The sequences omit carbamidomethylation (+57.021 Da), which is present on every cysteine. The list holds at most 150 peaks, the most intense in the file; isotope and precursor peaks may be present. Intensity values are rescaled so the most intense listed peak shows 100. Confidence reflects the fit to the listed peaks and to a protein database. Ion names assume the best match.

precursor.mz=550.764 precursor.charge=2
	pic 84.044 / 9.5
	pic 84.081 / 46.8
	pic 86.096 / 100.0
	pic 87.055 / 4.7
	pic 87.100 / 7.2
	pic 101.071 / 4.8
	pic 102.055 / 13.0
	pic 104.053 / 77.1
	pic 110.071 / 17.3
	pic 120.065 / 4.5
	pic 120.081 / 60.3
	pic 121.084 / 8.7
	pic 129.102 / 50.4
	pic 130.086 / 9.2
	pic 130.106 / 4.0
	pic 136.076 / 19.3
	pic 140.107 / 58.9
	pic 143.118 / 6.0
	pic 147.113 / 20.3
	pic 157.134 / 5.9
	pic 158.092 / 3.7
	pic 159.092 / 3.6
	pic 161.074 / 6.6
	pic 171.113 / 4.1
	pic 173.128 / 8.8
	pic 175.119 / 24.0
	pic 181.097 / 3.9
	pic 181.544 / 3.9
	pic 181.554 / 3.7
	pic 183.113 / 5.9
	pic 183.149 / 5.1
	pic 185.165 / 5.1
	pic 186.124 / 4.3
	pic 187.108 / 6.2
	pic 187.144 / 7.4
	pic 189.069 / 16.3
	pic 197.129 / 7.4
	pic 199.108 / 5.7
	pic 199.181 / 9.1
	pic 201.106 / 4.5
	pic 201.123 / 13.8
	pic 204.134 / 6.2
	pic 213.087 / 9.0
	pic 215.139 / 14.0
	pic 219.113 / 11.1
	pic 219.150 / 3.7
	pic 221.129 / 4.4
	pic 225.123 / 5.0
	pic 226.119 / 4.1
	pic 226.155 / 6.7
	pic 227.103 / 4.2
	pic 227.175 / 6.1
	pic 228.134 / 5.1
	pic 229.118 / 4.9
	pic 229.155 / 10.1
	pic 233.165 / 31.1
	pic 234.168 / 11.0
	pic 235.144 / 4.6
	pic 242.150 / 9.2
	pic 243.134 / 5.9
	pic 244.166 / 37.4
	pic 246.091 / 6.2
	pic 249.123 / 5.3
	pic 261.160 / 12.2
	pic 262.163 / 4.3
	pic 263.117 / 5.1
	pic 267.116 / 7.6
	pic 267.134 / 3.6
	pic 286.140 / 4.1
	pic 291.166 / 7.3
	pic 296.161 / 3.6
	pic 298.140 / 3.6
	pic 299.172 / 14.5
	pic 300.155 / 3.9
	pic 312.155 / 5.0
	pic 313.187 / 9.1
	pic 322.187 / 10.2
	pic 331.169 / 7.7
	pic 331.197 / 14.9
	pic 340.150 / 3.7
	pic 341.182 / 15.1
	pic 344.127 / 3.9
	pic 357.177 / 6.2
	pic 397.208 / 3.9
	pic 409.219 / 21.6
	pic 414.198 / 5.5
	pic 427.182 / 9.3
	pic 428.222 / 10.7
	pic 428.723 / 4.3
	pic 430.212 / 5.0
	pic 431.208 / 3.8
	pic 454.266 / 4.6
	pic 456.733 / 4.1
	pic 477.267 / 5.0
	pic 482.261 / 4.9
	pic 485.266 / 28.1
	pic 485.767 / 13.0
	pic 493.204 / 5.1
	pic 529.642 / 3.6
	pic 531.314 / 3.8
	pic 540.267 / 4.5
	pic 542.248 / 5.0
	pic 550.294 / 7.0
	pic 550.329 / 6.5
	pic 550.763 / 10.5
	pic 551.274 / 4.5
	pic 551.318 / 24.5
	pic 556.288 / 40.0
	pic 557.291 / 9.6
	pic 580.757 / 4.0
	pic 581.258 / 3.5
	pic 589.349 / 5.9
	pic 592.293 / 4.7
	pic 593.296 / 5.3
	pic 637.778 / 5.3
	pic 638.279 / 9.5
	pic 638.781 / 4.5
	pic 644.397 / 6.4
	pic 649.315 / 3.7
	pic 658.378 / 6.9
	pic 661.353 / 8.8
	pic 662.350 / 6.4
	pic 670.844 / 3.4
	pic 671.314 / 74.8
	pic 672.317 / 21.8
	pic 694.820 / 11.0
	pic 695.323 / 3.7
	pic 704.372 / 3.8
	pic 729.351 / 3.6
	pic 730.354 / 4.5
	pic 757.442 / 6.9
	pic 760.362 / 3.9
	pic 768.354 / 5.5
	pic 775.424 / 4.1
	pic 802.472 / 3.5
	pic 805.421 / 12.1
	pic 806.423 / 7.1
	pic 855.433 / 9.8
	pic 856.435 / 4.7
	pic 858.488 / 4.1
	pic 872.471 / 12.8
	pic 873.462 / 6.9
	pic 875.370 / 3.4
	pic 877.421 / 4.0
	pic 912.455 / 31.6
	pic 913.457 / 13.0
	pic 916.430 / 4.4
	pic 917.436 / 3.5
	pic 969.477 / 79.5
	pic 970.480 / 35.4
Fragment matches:
| m/z | ion |
|---|---|
| 175.119 | y(1) +R |
| 322.187 | y(2) +F |
| 409.219 | y(3) +S |
| 556.288 | y(4) +F |
| 671.314 | y(5) +D |
| 855.433 | y(6) +K(prop) |
| 428.222 | y(6)^2 |
| 912.455 | y(7) +G |
| 456.733 | y(7)^2 |
| 969.477 | y(8) +G |
| 189.069 | b(2) +MG |
| 246.091 | b(3) +G |
| 430.212 | b(4) +K(prop) |
| 158.092 | y(1)-NH3 |
| 161.074 | a(2) |
| 542.248 | precursor-NH3^2 |
| 550.763 | precursor^2 |
| 299.172 | int(GGK(prop)) |
| 357.177 | int(GK(prop)D) |
| 414.198 | int(GGK(prop)D) |
| 104.053 | immonium M |
| 120.081 | immonium F |
| 121.084 | immonium F M+1 |
| 428.723 | y(6)^2 M+1 |
| 557.291 | y(4) M+1 |
| 672.317 | y(5) M+1 |
| 856.435 | y(6) M+1 |
| 913.457 | y(7) M+1 |
| 970.480 | y(8) M+1 |
Matches: {"MGGK(prop)DFSFR": "90%"}
Elemental formula: C49H73N13O14S
Monoisotopic mass: 1099.5121 Da
Explained intensity: 36%
Bond coverage: 8 of 8
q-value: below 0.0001
Taxon: Homo sapiens
Order taken from the database: none

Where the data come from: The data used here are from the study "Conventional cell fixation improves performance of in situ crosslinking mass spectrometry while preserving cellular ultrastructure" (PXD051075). The study's record names Escherichia coli and Homo sapiens. The sample: strain: A549; material: cells; treatment: no fixation; dose: 1 mM labeling reagent; time: 30 min labeling; medium: Ham's F-12K with 10% FBS. The digest was prepared with trypsin. Spectra were acquired by HCD fragmentation; the instrument was Orbitrap Eclipse.